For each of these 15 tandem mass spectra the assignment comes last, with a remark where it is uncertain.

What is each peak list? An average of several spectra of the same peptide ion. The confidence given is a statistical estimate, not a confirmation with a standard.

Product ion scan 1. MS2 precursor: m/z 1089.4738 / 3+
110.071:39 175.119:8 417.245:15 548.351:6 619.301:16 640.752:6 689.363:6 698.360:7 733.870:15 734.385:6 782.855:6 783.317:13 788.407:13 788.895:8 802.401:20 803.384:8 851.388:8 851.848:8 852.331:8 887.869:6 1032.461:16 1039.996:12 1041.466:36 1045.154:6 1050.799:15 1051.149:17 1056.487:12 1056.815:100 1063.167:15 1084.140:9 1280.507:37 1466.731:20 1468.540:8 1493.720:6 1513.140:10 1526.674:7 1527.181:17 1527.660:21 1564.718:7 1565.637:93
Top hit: [iTRAQ4plex]-MK[iTRAQ4plex]SSS[Phospho]SVTTSEAHPSTPC[Carbamidomethyl]SSDDSDLER
P(correct): 30%
Not ruled out: [iTRAQ4plex]-MK[iTRAQ4plex]SSSS[Phospho]VTTSEAHPSTPC[Carbamidomethyl]SSDDSDLER [25%]; [iTRAQ4plex]-MK[iTRAQ4plex]SSSSVTTS[Phospho]EAHPSTPC[Carbamidomethyl]SSDDSDLER [10%]; [iTRAQ4plex]-MK[iTRAQ4plex]SSSSVT[Phospho]TSEAHPSTPC[Carbamidomethyl]SSDDSDLER [5%]; something unlisted [30%]
Fragment ions for the first candidate:
  1056.815 precursor-H3PO4 3+
  1565.637 y14
  110.071 imm. H
  1280.507 y11
  802.401 b13-H3PO4 2+
  1466.731 b12-H3PO4
  619.301 y5
  733.870 b12-H3PO4 2+
  417.245 y3
  783.317 y14 2+
  175.119 y1
  851.388 b13 2+
  851.848 y15 2+
  698.360 b11-H3PO4 2+
  1564.718 b12
  548.351 b2
  734.385 b12-H3PO4 2+ isotope
  782.855 b12 2+
  640.752 y11 2+

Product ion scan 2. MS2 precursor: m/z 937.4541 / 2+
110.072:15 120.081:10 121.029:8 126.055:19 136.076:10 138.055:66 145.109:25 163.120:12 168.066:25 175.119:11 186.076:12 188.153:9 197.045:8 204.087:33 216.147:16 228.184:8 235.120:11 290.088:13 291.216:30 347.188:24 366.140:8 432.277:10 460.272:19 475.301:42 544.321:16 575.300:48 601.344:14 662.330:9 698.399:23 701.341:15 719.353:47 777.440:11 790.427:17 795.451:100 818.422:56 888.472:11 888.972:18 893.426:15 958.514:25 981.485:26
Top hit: [iTRAQ4plex]-AMLDSGVYPPGS[Phospho]PSK[iTRAQ4plex]
P(correct): 99%
Modified residues: an iTRAQ 4-plex tag on the N-terminus, phosphorylation on S12 and an iTRAQ 4-plex tag on K15
Molecular formula: C74[13C]6H129N18[15N]2O27PS
Source protein: SNARE-associated protein Snapin (Snapin, Q9Z266)
Order taken from the database: P9-S12, P13-S14
Fragment ions:
  795.451 y7-H3PO4
  818.422 b7
  575.300 b4
  719.353 b6
  475.301 y3
  291.216 y1
  981.485 b8
  145.109 tag ion
  958.514 y8-H3PO4
  347.188 b2
  698.399 y6-H3PO4
  460.272 b3
  888.972 precursor-H3PO4 2+ isotope
  790.427 a7
  544.321 y4-H3PO4
  216.147 b1
  893.426 y7
  701.341 b6-H2O
  601.344 y5-H3PO4
  888.472 precursor-H3PO4 2+
  136.076 imm. Y
  432.277 a3
  662.330 b5
  188.153 a1

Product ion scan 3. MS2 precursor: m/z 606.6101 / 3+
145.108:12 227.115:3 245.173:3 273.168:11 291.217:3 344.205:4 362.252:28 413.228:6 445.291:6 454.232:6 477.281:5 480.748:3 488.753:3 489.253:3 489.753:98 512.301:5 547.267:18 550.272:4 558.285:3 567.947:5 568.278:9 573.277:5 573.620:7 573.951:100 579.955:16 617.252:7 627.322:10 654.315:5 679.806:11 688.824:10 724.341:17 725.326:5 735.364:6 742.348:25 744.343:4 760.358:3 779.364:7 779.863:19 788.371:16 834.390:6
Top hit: [iTRAQ4plex]-QAS[Phospho]VDDSREEDK[iTRAQ4plex]A
P(correct): 99%
Modified residues: an iTRAQ 4-plex tag on the N-terminus, phosphorylation on S3 and an iTRAQ 4-plex tag on K12
Molecular formula: C64[13C]6H117N20[15N]2O32P
Source protein: Protein phosphatase Slingshot homolog 3 (Ssh3, Q8K330)
Order taken from the database: V4-D5, S7-R8, K12-A13
Fragment ions:
  573.951 precursor-H3PO4 3+
  489.753 y7 2+
  362.252 y2
  742.348 b6-H3PO4
  547.267 y8 2+
  724.341 y12-H3PO4 2+
  145.108 tag ion
  679.806 b11-H3PO4 2+
  273.168 b1
  688.824 y11-H3PO4 2+
  627.322 b5-H3PO4
  413.228 b3-H3PO4
  735.364 y5
  654.315 y10 2+
  477.281 y3
  344.205 b2
  245.173 a1
  480.748 y7-H2O 2+

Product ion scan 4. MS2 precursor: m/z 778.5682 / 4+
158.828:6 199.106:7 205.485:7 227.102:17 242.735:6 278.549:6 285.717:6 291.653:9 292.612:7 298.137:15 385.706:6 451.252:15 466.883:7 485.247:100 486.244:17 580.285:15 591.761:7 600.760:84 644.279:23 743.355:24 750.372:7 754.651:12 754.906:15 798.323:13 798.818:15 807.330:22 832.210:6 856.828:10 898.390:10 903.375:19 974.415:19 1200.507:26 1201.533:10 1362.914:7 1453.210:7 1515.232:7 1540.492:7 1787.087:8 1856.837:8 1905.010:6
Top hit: [iTRAQ4plex]-GGPEPPAS[Phospho]SEM[Oxidation]DDNSLSPEAC[Carbamidomethyl]YEC[Carbamidomethyl]K[iTRAQ4plex]
P(correct): 45%
Not ruled out: [iTRAQ4plex]-GGPEPPASS[Phospho]EM[Oxidation]DDNSLSPEAC[Carbamidomethyl]YEC[Carbamidomethyl]K[iTRAQ4plex] [40%]; something unlisted [15%]
Source protein: Fibrillin-1 (Fbn1, Q61554)
Fragment ions for the first candidate:
  485.247 b4
  600.760 y8 2+
  1200.507 y8
  743.355 y4
  644.279 y9 2+
  903.375 y5
  974.415 y6
  227.102 internal PE
  486.244 b4 isotope
  298.137 internal PEA
  451.252 y2
  580.285 y3
  591.761 y8-H2O 2+
  199.106 internal PE-CO
  750.372 b7

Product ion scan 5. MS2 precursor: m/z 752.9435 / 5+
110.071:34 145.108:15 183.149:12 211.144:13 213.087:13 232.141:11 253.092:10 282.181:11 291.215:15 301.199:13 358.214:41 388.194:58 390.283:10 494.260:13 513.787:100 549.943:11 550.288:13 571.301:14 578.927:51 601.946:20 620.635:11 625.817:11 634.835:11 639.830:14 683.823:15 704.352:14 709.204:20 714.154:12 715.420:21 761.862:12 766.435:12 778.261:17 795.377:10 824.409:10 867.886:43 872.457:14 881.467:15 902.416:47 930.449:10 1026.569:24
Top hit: [iTRAQ4plex]-SSS[Phospho]PTSHWK[iTRAQ4plex]PLAPDPS[Phospho]DDEHDPVDSISRPR
P(correct): 65%
Not ruled out: [iTRAQ4plex]-SS[Phospho]SPTSHWK[iTRAQ4plex]PLAPDPS[Phospho]DDEHDPVDSISRPR [20%]; something unlisted [15%]
Source protein: Unconventional myosin-XVIIIa (Myo18a, Q9JMH9)
Fragment ions for the first candidate:
  513.787 y9 2+
  388.194 b3-H3PO4
  902.416 y16-H3PO4 2+
  358.214 y6 2+
  110.071 imm. H
  1026.569 y9
  715.420 y6
  145.108 tag ion
  683.823 b9 2+
  881.467 b14-H3PO4 2+
  571.301 y10 2+
  639.830 y11 2+
  704.352 y12 2+
  494.260 internal PLAPD
  211.144 internal PL
  213.087 internal PD
  761.862 y13 2+
  183.149 internal PL-CO
  282.181 internal PLA
  634.835 b9-H3PO4 2+
  620.635 b14 3+
  549.943 b12 3+
  232.141 b1
  824.409 b12 2+
  253.092 internal HD
  930.449 b14 2+

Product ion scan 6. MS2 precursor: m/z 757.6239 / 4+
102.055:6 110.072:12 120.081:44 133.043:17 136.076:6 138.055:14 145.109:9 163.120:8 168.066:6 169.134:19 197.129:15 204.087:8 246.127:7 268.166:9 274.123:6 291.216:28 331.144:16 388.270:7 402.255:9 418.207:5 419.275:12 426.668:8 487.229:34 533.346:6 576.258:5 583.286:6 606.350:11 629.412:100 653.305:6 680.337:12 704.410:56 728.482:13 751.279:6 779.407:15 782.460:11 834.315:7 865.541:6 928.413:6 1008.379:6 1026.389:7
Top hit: [iTRAQ4plex]-DSAS[Phospho]PSTSSFC[Carbamidomethyl]LGVPVATSSHVPIQK[iTRAQ4plex]
P(correct): 85%
Not ruled out: something unlisted [15%]
Modified residues: an iTRAQ 4-plex tag on the N-terminus, phosphorylation on S4, carbamidomethylation on C11 and an iTRAQ 4-plex tag on K26
Molecular formula: C122[13C]6H208N33[15N]2O45PS
Source protein: Cullin-4B (Cul4b, A2A432)
Order taken from the database: D1-A3, S4-L12, G13-V14, P15-V16, A17-S20, P23-I24
Fragment ions:
  629.412 y4
  704.410 y12 2+
  120.081 imm. F
  487.229 b4-H3PO4
  291.216 y1
  169.134 internal VP-CO
  133.043 imm. C(cam)
  331.144 internal C[Carbamidomethyl]LG
  197.129 internal VP
  728.482 y5
  110.072 imm. H
  419.275 y2
  782.460 y14 2+
  606.350 y10 2+
  268.166 internal PVA
  145.109 tag ion
  246.127 internal C[Carbamidomethyl]L-CO
  1026.389 b9-H2O
  274.123 internal C[Carbamidomethyl]L
  751.279 b6-H2O
  865.541 y6
  418.207 b3

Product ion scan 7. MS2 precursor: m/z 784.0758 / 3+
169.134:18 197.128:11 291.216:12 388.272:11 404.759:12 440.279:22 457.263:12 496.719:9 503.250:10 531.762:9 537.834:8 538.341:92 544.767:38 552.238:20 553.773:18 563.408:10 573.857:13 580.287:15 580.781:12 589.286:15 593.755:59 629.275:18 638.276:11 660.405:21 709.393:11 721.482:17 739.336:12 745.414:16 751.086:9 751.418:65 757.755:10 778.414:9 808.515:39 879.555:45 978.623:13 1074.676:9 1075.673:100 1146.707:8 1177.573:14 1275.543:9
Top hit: [iTRAQ4plex]-RSS[Phospho]FSEGQTAPVASGTK[iTRAQ4plex]K[iTRAQ4plex]
P(correct): 40%
Not ruled out: [iTRAQ4plex]-RS[Phospho]SFSEGQTAPVASGTK[iTRAQ4plex]K[iTRAQ4plex] [35%]; [iTRAQ4plex]-RSSFS[Phospho]EGQTAPVASGTK[iTRAQ4plex]K[iTRAQ4plex] [20%]
Source protein: Run domain Beclin-1-interacting and cysteine-rich domain-containing protein (Rubcn, Q80U62)
Fragment ions for the first candidate:
  1075.673 y8
  538.341 y8 2+
  751.418 precursor-H3PO4 3+
  593.755 b9-H2O 2+
  879.555 y6
  808.515 y5
  440.279 y6 2+
  552.238 b8 2+
  553.773 b9-H3PO4 2+
  169.134 internal PV-CO
  629.275 b10-H2O 2+
  721.482 y4
  589.286 b10-H3PO4 2+
  1177.573 b10-H3PO4
  978.623 y7
  573.857 y9 2+
  291.216 y1
  404.759 y5 2+
  457.263 b3-H3PO4
  638.276 b10 2+
  197.128 internal PV
  503.250 b8-H3PO4 2+
  563.408 y2
  1275.543 b10
  778.414 precursor-NH3 3+
  1146.707 y9

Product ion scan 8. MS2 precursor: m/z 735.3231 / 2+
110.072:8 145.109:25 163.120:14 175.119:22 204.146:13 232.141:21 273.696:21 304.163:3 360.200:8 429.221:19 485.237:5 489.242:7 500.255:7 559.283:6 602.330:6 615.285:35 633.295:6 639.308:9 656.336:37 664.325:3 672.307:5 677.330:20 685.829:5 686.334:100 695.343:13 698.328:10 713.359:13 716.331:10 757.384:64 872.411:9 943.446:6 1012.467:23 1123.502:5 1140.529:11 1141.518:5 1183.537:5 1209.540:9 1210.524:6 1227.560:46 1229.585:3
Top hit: [iTRAQ4plex]-SQS[Phospho]ADTPGPTER
P(correct): 99%
Modified residues: an iTRAQ 4-plex tag on the N-terminus and phosphorylation on S3
Molecular formula: C53[13C]3H93N17[15N]O26P
Source protein: Homer protein homolog 3 (Homer3, Q99JP6)
Order taken from the database: G8-T10
Fragment ions:
  686.334 precursor-H3PO4 2+
  757.384 y7
  656.336 y6
  615.285 b5-H3PO4
  145.109 tag ion
  1012.467 y10-H3PO4
  175.119 y1
  232.141 b1
  429.221 b3-H3PO4
  204.146 a1
  1140.529 y11-H3PO4
  716.331 b6-H3PO4
  872.411 y8
  639.308 y6-NH3
  360.200 b2
  500.255 b4-H3PO4
  943.446 y9
  559.283 y5
  485.237 y4-NH3
  1141.518 y11-H3PO4 isotope
  304.163 y2

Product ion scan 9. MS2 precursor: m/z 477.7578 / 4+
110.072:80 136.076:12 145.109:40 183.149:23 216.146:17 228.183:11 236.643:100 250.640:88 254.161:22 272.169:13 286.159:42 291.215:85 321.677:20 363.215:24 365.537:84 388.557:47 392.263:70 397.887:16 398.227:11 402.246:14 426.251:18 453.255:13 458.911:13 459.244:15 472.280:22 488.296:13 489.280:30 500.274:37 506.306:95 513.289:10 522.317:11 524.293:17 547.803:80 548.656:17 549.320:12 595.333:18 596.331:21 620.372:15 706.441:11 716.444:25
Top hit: [iTRAQ4plex]-AFHAALRNS[Phospho]PINTK[iTRAQ4plex]
P(correct): 99%
Modified residues: an iTRAQ 4-plex tag on the N-terminus, phosphorylation on S9 and an iTRAQ 4-plex tag on K14
Molecular formula: C76[13C]6H135N24[15N]2O24P
Source protein: Actin-related protein 2/3 complex subunit 5-like protein (Arpc5l, Q9D898)
Order taken from the database: L6-N8, P10-I11
Fragment ions:
  506.306 y3
  250.640 b3 2+
  291.215 y1
  110.072 imm. H
  547.803 b9-H3PO4 2+
  392.263 y2
  286.159 b4 2+
  145.109 tag ion
  500.274 b3
  489.280 y3-NH3
  716.444 y5
  363.215 b2
  472.280 a3
  596.331 b10-H3PO4 2+
  321.677 b5 2+
  216.146 b1
  620.372 y10-H3PO4 2+
  488.296 y3-H2O
  513.289 b8 2+

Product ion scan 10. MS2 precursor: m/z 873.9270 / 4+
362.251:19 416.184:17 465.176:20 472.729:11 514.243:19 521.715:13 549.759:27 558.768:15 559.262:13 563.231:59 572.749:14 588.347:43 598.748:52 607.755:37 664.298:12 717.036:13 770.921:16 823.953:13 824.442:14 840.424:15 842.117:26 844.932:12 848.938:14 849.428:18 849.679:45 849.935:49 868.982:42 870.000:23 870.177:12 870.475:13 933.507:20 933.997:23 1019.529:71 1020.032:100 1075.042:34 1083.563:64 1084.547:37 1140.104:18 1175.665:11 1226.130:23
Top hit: [iTRAQ4plex]-SFS[Phospho]MHDLTAIQGDEPVGHRPYQTLPEAK[iTRAQ4plex]
P(correct): 50%
Not ruled out: [iTRAQ4plex]-S[Phospho]FSMHDLTAIQGDEPVGHRPYQTLPEAK[iTRAQ4plex] [40%]
Source protein: Receptor expression-enhancing protein 3 (Reep3, Q99KK1)
Fragment ions for the first candidate:
  1020.032 y17 2+ isotope
  1019.529 y17 2+
  1083.563 y18 2+
  563.231 b8-H2O 2+
  598.748 b9-H2O 2+
  849.935 precursor-H3PO4 4+ 2nd isotope
  849.679 precursor-H3PO4 4+ isotope
  588.347 y4
  868.982 y14 2+
  607.755 b9 2+
  1075.042 y18-NH3 2+
  933.997 y15 2+ isotope
  1226.130 y21 2+
  933.507 y15 2+
  465.176 b6 2+
  362.251 y2
  849.428 precursor-H3PO4 4+
  1140.104 y19 2+
  416.184 b6-H3PO4 2+
  770.921 y12 2+
  558.768 b9-H3PO4 2+
  559.262 b9-H3PO4 2+ isotope
  521.715 b7 2+
  664.298 b10 2+
  472.729 b7-H3PO4 2+

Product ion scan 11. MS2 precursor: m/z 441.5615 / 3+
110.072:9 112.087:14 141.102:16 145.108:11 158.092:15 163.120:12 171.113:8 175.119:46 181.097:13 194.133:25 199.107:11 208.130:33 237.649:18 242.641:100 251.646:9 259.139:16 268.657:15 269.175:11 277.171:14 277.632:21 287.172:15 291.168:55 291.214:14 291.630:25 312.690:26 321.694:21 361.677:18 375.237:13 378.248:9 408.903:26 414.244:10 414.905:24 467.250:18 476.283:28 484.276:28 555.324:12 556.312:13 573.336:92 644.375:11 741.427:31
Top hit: [iTRAQ4plex]-NRS[Phospho]PAPTVTR
P(correct): 99%
Modified residues: an iTRAQ 4-plex tag on the N-terminus and phosphorylation on S3
Molecular formula: C49[13C]3H92N18[15N]O19P
Source protein: Kinesin-like protein KIF26B (Kif26b, Q7TNC6)
Order taken from the database: N1-R2, V8-T9
Fragment ions:
  242.641 b3-H3PO4 2+
  573.336 y5
  291.168 b4-H3PO4 2+
  175.119 y1
  208.130 b2 2+
  741.427 y7
  484.276 b3-H3PO4
  476.283 y4
  408.903 precursor-H3PO4 3+
  291.630 b3 2+
  259.139 y2-NH3
  158.092 y1-NH3
  287.172 y5 2+
  112.087 imm. R-NH3
  181.097 internal PT-H2O
  375.237 y3
  556.312 y5-NH3
  555.324 y5-H2O
  199.107 internal PT
  145.108 tag ion
  644.375 y6
  171.113 internal PT-CO

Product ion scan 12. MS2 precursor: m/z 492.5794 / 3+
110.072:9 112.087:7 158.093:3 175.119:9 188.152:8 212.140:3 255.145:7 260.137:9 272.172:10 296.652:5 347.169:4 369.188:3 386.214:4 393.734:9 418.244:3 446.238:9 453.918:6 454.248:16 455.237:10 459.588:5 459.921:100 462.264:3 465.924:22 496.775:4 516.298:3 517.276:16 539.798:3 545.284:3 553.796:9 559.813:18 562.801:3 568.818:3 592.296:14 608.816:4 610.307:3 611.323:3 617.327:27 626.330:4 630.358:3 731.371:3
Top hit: [iTRAQ4plex]-DSVALRHS[Phospho]NPR
P(correct): 99%
Modified residues: an iTRAQ 4-plex tag on the N-terminus and phosphorylation on S8
Molecular formula: C55[13C]3H99N21[15N]O21P
Source protein: Raftlin (Rftn1, Q6A0D4)
Order taken from the database: none
Fragment ions:
  459.921 precursor-H3PO4 3+
  559.813 y10-H3PO4 2+
  517.276 b4
  592.296 y5-H3PO4
  455.237 y4-H3PO4
  272.172 y2
  553.796 b9-H3PO4 2+
  260.137 b1
  110.072 imm. H
  446.238 b3
  393.734 b6 2+
  175.119 y1
  255.145 y2-NH3
  112.087 imm. R-NH3
  296.652 y5-H3PO4 2+
  496.775 b8-H3PO4 2+
  386.214 y3
  347.169 b2
  418.244 a3
  630.358 b5
  516.298 y9-H3PO4 2+
  369.188 y3-NH3
  158.093 y1-NH3
  462.264 b7 2+

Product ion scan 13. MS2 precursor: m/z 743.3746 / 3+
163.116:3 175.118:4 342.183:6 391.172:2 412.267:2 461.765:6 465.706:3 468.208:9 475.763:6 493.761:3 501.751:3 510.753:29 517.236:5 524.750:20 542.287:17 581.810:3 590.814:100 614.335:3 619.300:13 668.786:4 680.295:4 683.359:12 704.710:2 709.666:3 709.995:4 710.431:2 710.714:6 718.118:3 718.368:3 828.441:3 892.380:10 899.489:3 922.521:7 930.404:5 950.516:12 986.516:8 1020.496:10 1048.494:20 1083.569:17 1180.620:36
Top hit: [iTRAQ4plex]-TPRDS[Phospho]PGIPPSAGAHQLFR
P(correct): 95%
Modified residues: an iTRAQ 4-plex tag on the N-terminus and phosphorylation on S5
Molecular formula: C92[13C]3H151N29[15N]O30P
Source protein: Ribosomal protein S6 kinase alpha-1 (Rps6ka1, P18653)
Order taken from the database: T1-D4, P6-G7, G13-F18
Fragment ions:
  590.814 y11 2+
  1180.620 y11
  1048.494 b8
  524.750 b8 2+
  1083.569 y10
  542.287 y10 2+
  683.359 b5-H3PO4
  950.516 b8-H3PO4
  1020.496 a8
  468.208 b7 2+
  986.516 y9
  710.714 precursor-H3PO4 3+
  342.183 b5-H3PO4 2+
  475.763 b8-H3PO4 2+
  175.118 y1
  828.441 y7
  493.761 y9 2+
  614.335 b4
  899.489 y8
  581.810 y11-H2O 2+
  391.172 b5 2+

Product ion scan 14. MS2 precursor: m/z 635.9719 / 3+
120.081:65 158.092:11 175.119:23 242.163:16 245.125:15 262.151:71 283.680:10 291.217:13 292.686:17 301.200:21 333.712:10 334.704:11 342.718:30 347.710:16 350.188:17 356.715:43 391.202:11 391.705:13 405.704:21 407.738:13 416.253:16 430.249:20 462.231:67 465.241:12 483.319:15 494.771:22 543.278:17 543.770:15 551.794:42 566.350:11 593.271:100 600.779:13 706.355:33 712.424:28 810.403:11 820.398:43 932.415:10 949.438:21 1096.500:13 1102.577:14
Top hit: [iTRAQ4plex]-RLS[Phospho]TQFENLMAESR
P(correct): 95%
Modified residues: an iTRAQ 4-plex tag on the N-terminus and phosphorylation on S3
Molecular formula: C74[13C]3H129N23[15N]O28PS
Source protein: Syncoilin (Sync, Q9EPM5)
Order taken from the database: R1-Q5, A11-E12
Fragment ions:
  593.271 y5
  262.151 y2
  462.231 y4
  120.081 imm. F
  356.715 b5-H3PO4 2+
  820.398 y7
  551.794 b8-H3PO4 2+
  706.355 y6
  712.424 b5-H3PO4
  175.119 y1
  494.771 b7-H3PO4 2+
  405.704 b5 2+
  949.438 y8
  430.249 b6-H3PO4 2+
  292.686 b4-H3PO4 2+
  242.163 b3-H3PO4 2+
  483.319 b3-H3PO4
  245.125 y2-NH3
  1102.577 b8-H3PO4
  600.779 b8 2+
  1096.500 y9
  158.092 y1-NH3
  810.403 b5
  932.415 y8-NH3

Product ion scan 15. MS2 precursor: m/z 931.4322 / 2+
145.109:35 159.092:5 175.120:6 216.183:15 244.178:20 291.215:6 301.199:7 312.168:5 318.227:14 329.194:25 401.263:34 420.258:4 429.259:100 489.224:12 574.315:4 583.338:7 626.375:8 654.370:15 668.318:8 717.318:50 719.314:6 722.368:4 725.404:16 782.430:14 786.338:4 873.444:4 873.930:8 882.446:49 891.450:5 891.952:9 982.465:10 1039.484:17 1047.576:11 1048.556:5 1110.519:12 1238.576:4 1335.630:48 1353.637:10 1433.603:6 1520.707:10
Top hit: [iTRAQ4plex]-VGQPGAAGPVS[Phospho]PMC[Carbamidomethyl]PGR
P(correct): 99%
Modified residues: an iTRAQ 4-plex tag on the N-terminus, phosphorylation on S11 and carbamidomethylation on C14
Molecular formula: C72[13C]3H125N23[15N]O25PS2
Source protein: Alpha-2-HS-glycoprotein (Ahsg, P29699)
Order taken from the database: P4-G5, P9-S11, P12-M13, P15-G16
Fragment ions:
  429.259 b3
  717.318 y6
  882.446 precursor-H3PO4 2+
  1335.630 y14-H3PO4
  145.109 tag ion
  401.263 a3
  329.194 y3
  244.178 b1
  1039.484 y10-H3PO4
  725.404 b7
  654.370 b6
  216.183 a1
  782.430 b8
  489.224 y4
  1110.519 y11-H3PO4
  1047.576 b11-H3PO4
  982.465 y9-H3PO4
  1520.707 y16-H3PO4
  668.318 y14-H3PO4 2+
  626.375 a6
  583.338 b5
  301.199 b2
  1433.603 y14
  175.120 y1
  312.168 y3-NH3
  1238.576 y13-H3PO4
  786.338 y7-H3PO4

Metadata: The sample is from Mus musculus. How were the ions fragmented? By HCD.